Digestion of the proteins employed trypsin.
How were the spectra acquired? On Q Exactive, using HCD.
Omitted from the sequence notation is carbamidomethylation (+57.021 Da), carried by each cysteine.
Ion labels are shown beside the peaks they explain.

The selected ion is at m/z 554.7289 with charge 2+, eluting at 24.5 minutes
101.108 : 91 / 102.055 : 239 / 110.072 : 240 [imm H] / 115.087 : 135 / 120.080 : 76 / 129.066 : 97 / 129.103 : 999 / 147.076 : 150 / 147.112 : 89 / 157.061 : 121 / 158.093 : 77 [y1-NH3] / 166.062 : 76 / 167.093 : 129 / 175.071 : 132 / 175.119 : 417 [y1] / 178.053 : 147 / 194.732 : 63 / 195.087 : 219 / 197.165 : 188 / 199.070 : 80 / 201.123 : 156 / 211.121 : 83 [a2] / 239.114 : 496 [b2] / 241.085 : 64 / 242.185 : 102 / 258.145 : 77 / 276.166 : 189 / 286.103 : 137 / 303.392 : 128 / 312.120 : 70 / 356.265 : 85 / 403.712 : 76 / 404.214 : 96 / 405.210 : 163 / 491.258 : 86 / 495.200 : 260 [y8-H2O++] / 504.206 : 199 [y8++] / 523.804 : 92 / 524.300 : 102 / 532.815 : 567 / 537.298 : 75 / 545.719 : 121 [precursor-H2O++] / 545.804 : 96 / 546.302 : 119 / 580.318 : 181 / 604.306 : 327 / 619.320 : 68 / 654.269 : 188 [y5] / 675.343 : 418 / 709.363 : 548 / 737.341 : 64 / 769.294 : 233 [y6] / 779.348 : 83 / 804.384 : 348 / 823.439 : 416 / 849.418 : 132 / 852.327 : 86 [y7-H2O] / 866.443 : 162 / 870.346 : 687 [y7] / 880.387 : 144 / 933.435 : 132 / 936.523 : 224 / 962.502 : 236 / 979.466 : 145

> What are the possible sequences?
THTDCMTSR (confidence 0.99)

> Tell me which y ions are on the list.
y1, y5, y6, y7 and y8.

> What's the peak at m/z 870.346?
You are looking at y7 at m/z 870.346, which corresponds to the last 7 residues (TDCMTSR), charge 1+.

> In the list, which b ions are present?
b2.